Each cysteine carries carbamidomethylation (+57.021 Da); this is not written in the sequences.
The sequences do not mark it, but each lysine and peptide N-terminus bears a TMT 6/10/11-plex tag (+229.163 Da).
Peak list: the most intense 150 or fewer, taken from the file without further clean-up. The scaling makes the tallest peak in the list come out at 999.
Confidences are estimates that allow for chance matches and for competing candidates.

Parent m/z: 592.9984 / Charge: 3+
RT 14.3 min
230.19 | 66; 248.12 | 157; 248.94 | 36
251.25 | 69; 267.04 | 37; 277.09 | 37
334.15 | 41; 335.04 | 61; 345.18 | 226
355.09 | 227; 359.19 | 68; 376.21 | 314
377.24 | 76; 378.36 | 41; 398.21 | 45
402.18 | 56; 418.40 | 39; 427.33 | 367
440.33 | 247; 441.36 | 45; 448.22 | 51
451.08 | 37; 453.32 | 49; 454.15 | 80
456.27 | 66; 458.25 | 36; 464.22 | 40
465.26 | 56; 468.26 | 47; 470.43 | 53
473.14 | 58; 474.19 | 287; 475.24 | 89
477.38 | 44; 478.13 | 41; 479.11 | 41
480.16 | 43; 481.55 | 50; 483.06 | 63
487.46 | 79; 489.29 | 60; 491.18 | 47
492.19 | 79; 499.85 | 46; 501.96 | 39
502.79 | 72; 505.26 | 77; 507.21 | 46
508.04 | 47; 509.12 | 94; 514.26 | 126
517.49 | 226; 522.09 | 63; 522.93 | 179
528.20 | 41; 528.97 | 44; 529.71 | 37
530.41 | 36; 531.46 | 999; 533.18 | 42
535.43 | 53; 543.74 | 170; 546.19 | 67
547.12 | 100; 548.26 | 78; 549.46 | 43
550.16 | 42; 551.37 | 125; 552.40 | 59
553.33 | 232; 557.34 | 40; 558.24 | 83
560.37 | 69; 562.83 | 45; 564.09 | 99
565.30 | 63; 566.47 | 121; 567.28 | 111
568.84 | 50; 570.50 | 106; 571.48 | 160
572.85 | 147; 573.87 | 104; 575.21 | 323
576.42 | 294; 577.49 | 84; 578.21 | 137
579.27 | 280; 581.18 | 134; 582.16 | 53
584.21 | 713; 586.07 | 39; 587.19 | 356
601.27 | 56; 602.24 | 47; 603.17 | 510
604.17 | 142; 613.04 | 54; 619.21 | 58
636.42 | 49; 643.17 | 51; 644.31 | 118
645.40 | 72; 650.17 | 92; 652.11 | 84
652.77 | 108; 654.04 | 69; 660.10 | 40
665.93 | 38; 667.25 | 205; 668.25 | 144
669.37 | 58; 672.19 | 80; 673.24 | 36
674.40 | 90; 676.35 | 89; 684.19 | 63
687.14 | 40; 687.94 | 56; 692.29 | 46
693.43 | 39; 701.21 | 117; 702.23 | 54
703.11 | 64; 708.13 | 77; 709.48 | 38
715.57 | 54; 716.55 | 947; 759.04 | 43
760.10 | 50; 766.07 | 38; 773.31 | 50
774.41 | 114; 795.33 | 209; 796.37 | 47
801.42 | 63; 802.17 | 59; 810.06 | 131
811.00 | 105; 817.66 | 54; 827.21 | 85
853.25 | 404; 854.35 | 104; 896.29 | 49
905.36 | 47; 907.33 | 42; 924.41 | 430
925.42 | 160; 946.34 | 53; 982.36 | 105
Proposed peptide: PLLNQEHLEELGR [0.99]
Mods: only the fixed ones
Calculated mass: 1775.9733 Da
Mass error: +0.0 ppm
Bond coverage: 9 of 12
Source protein: Solute carrier family 26 member 6 (SLC26A6, Q9BXS9)
Protein positions: 34-46
Species: Homo sapiens
Annotated peaks: 531.46 = b7(2+) | 716.55 = b10(2+) or y6 | 603.17 = y5 | 924.41 = b6 | 853.25 = y7 | 427.33 = y7(2+) | 587.19 = prec-H2O(3+) | 474.19 = y4 | 440.33 = b2 | 553.33 = b3 | 345.18 = y3 | 795.33 = b5 | 667.25 = b4 | 925.42 = b6 13C | 604.17 = y5 13C | 982.36 = y8 | 854.35 = y7 13C | 475.24 = y4 13C | 796.37 = b5 13C | 441.36 = b2 13C

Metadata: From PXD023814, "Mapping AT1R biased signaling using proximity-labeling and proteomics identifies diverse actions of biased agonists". The sample was taken from Homo sapiens. Recorded for this sample: material: cells (streptavidin-enriched proximity-labeled proteins); genotype: doxycycline-inducible AT1R-APEX overexpression; extract: biotin-streptavidin enrichment; method: TMT multiplexed labeling, Orbitrap. Proteolysis: trypsin. Peptide fragmentation: CID. MS2 resolution: low (0.5 m/z tolerance).